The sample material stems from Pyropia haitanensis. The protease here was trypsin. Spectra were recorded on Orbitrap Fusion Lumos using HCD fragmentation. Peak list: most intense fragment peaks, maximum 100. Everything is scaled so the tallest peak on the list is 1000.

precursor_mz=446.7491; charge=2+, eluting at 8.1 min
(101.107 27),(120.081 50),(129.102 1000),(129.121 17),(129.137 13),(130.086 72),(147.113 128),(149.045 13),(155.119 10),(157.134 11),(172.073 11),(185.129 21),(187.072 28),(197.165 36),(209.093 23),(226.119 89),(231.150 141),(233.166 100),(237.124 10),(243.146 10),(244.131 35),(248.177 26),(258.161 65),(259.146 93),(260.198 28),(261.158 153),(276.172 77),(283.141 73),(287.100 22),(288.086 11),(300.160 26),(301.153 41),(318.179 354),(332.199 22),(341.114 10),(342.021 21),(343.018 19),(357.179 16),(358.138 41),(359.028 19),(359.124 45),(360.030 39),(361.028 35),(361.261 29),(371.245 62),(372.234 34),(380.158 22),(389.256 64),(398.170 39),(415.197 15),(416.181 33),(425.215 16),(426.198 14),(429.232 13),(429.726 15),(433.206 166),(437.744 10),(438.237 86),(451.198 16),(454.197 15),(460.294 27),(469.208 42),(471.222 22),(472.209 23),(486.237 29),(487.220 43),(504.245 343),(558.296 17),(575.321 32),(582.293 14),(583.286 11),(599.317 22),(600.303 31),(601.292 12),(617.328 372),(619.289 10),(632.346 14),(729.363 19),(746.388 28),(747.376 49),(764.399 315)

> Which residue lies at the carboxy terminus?
Lysine, written K.

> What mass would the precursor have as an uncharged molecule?
891.484 Da, which is the difference m/z − 1.00728 multiplied by 2.

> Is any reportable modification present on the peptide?
No modifications to list.

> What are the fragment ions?
y1 at 147.113 | y2 at 261.158 | y3 at 318.179 | y4 at 433.206 | y5 at 504.245 | y6 at 617.328 | y7 at 764.399 | b2 at 276.172 | b3 at 389.256 | b4 at 460.294 | b5 at 575.321 | b6 at 632.346 | b7 at 746.388 | y1-H2O at 129.102 | y1-NH3 at 130.086 | y2-H2O at 243.146 | y2-NH3 at 244.131 | y3-NH3 at 301.153 | y4-H2O at 415.197 | y4-NH3 at 416.181 | y5-H2O at 486.237 | y5-NH3 at 487.220 | y6-H2O at 599.317 | y6-NH3 at 600.303 | y6-H2O(2+) at 300.160 | y7-NH3 at 747.376 | b2-H2O at 258.161 | b2-NH3 at 259.146 | b3-H2O at 371.245 | b3-NH3 at 372.234 | b5-NH3 at 558.296 | b7-NH3 at 729.363 | a1 at 101.107 | a2 at 248.177 | a3 at 361.261 | prec-H2O(2+) at 437.744 | prec-NH3(2+) at 438.237 | int(IA-CO) at 157.134 | int(GN) at 172.073 | int(IA) at 185.129 | int(AD) at 187.072 | int(DGN) at 287.100 | int(FIA) at 332.199 | int(IADG) at 357.179 | int(ADGN) at 358.138 | immonium F at 120.081

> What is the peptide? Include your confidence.
KFIADGNK, probability 0.99